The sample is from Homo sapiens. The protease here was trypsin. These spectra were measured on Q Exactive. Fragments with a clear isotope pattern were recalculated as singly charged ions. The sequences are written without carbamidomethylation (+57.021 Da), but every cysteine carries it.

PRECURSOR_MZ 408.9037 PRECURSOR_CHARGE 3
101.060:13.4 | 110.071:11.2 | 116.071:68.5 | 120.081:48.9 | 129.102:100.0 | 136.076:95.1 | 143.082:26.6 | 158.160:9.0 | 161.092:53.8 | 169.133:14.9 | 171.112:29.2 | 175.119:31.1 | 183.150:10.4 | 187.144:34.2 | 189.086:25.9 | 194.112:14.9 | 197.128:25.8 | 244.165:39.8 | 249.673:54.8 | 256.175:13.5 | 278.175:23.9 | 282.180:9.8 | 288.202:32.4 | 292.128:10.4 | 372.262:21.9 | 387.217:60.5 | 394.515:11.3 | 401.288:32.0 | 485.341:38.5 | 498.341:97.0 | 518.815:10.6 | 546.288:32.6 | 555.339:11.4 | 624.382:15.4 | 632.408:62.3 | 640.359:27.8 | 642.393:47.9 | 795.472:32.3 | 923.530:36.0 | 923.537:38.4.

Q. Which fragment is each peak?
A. {"244.165": "y2", "372.262": "y3", "485.341": "y4", "632.408": "y5", "795.472": "y6", "923.537": "y8", "518.815": "y9^2", "189.086": "b2", "129.102": "y1-H2O", "161.092": "a2", "292.128": "internal GAY", "120.081": "imm(F)", "136.076": "imm(Y)"}

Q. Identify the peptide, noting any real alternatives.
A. STIGAYFLKPK (confidence 0.99)

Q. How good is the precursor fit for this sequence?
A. The theoretical value, m/z 408.9044, yields a relative error of -1.7 ppm.

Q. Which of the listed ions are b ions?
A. b2.

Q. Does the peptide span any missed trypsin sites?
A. No missed cleavages.